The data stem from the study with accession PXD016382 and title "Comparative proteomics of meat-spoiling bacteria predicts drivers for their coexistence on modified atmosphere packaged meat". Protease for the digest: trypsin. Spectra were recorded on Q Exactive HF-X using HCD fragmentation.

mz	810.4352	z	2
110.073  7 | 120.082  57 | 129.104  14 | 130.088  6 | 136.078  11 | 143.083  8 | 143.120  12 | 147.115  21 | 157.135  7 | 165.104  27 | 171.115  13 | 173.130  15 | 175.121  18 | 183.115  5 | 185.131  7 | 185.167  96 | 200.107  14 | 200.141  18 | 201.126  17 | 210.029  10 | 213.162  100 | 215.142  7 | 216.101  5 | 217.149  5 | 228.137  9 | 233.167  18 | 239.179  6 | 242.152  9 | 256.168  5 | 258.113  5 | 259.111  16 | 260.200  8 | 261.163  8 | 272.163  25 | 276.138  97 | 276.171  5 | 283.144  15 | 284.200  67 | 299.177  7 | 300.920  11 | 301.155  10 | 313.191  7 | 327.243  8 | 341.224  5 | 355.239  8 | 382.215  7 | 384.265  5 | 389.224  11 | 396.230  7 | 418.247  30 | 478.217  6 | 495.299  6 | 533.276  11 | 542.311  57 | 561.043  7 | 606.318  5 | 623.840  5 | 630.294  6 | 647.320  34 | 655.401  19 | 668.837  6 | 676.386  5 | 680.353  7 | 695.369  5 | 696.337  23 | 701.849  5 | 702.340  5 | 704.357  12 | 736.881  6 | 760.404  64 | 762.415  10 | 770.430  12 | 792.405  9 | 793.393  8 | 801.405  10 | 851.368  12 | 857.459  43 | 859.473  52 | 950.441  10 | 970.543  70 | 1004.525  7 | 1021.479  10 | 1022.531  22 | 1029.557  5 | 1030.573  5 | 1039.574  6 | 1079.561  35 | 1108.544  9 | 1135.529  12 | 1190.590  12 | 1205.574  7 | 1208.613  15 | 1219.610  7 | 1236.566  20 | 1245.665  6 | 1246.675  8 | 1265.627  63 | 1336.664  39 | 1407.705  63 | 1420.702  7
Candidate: IVAAGT[Formyl]GYVLNDGSVR (high, 90%)
PTMs: formylation on T6; Formula: C70H114N20O24; Precursor error: +15.0 ppm; Cleavages seen: 12 of 15; Residues the ladder does not order: I1-V2, G13-V15
Fragment matches:
immonium Y 136.078
int. AA 143.083
int. VA-28 143.120
int. VA 171.115
y1 175.121
a2 185.167
int. AAG 200.107
int. LN-28 200.141
b2 213.162
int. LN 228.137
int. VAA 242.152
int. AGT[Formyl] 258.113
b3 284.200
int. VAAG 299.177
a4 327.243
b4 355.239
y4 418.247
y5 533.276
y6-17 630.294
y6 647.320
y13^2 668.837
y14^2 704.357
y7 760.404
y8 859.473
y9-18 1004.525
y9 1022.531
y10 1079.561
y11-18 1190.590
y11 1208.613
y12 1265.627
y13 1336.664
y14 1407.705